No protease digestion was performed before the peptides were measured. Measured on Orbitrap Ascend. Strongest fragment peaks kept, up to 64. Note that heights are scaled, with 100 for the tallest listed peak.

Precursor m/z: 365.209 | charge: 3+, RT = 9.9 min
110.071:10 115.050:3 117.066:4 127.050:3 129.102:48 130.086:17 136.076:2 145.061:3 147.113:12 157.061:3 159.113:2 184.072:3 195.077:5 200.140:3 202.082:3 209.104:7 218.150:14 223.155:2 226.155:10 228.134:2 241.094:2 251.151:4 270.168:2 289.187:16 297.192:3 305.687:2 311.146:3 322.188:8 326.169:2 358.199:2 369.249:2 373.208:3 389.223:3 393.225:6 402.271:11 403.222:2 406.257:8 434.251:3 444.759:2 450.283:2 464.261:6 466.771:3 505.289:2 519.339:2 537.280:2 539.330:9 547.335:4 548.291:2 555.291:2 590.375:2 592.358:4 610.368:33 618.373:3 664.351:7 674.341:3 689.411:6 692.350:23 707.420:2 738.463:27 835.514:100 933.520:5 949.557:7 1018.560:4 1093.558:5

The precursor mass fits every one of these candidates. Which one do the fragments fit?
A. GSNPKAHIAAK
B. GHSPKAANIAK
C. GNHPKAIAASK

Option A. Counting the matched b and y ions gives 15 for A, 2 for B and 1 for C.

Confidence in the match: almost certain, 99%
Annotated peaks: y1+ = 147.113, y2+ = 218.150, y3+ = 289.187, y4+ = 402.271, y5+ = 539.330, y5++ = 270.168, y6+ = 610.368, y6++ = 305.687, y7+ = 738.463, y8+ = 835.514, y9+ = 949.557, b2+ = 145.061, b6+ = 555.291, b7+ = 692.350, b8++ = 403.222, y1-H2O+ = 129.102, y1-NH3+ = 130.086, y2-H2O+ = 200.140, y9-NH3++ = 466.771, b2-H2O+ = 127.050, b3-H2O+ = 241.094, b6-H2O+ = 537.280, b7-H2O+ = 674.341, a2+ = 117.066, a7+ = 664.351, int(SN-H2O) = 184.072, int(SN) = 202.082, int(AH) = 209.104, int(HI-CO) = 223.155, int(PK) = 226.155, int(HI) = 251.151, int(PKA) = 297.192, int(AHI) = 322.188, int(AHIA) = 393.225, int(PKAH) = 434.251, int(KAHI) = 450.283, int(PKAHI) = 547.335, int(PKAHIA) = 618.373, immonium H = 110.071